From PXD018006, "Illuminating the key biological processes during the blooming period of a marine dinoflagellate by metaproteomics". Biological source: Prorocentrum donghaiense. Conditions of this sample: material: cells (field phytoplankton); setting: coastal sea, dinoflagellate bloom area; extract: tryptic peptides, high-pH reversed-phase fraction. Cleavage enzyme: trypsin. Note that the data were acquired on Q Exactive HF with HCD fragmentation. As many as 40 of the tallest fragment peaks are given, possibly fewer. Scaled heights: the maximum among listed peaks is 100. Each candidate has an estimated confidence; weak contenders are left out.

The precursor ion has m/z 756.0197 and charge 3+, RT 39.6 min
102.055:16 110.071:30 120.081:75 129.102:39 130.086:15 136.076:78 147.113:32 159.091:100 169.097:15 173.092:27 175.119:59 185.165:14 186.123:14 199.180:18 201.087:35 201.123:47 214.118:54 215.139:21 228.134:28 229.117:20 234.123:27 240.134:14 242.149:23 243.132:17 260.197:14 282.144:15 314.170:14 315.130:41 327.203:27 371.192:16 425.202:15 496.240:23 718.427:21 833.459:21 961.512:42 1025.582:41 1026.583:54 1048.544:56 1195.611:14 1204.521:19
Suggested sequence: VNIVINYDMPDDSDSYLHR
Certainty: possible
Assignments: 175.119 y1 | 1204.521 y10 | 214.118 b2 | 327.203 b3 | 186.123 a2 | 110.071 Imm-H | 136.076 Imm-Y